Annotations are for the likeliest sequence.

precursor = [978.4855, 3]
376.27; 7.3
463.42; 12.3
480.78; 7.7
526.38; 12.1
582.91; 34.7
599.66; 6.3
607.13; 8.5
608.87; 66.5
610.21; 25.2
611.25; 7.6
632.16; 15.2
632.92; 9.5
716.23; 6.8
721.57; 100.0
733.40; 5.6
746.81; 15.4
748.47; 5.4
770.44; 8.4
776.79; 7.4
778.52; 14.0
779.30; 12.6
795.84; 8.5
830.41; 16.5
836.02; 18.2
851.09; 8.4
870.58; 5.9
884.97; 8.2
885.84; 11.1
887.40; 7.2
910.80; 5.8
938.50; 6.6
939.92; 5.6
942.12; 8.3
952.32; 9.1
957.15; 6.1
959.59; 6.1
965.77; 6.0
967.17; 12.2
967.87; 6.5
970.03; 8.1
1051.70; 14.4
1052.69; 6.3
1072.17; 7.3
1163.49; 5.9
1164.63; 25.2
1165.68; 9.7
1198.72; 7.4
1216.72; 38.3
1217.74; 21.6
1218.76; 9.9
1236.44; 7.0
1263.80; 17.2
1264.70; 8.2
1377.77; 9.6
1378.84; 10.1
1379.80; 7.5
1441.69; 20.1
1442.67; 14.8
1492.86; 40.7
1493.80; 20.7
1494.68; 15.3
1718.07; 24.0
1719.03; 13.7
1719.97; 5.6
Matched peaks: 376.27 is y1, 463.42 is y2, 526.38 is b7++, 582.91 is b8++, 608.87 is y8++, 721.57 is y10++, 746.81 is b11++, 778.52 is b5, 795.84 is b12++, 830.41 is y5, 836.02 is y12++, 885.84 is y13++, 938.50 is b6, 942.12 is y14++, 959.59 is y6, 1051.70 is b7, 1072.17 is b17-H2O++, 1164.63 is b8, 1165.68 is b8 13C, 1198.72 is y8-H2O, 1216.72 is y8, 1217.74 is y8 13C, 1236.44 is b19++, 1263.80 is b9, 1264.70 is b9 13C, 1377.77 is b10, 1378.84 is b10 13C, 1441.69 is y10, 1442.67 is y10 13C, 1492.86 is b11, 1493.80 is b11 13C, 1718.07 is b13, 1719.03 is b13 13C
Possible peptides: {"[+229.1629]-IFGC[+57.0215]AC[+57.0215]LIVNDPQPC[+57.0215]EGYFSK[+229.1629]": "99%"}
Modifications: a TMT 6/10/11-plex tag on the N-terminus, carbamidomethylation on C4, carbamidomethylation on C6, carbamidomethylation on C15 and a TMT 6/10/11-plex tag on K21
Error: +0.7 ppm
Matched intensity: 71%
Cleavages seen: 13 of 20
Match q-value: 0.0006
Organism: Paratrimastix pyriformis
Measured neutral mass: 2932.435 Da

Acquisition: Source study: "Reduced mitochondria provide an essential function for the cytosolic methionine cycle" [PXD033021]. This one is from Paratrimastix pyriformis. Sample details: material: cells; tmt channels: differential centrifugation subcellular fractions (LOPIT). The digesting enzyme was trypsin. Mass spectrometer: Orbitrap Fusion. Fragmentation method: CID. Fragment masses are of low resolution, good to about 0.5 m/z.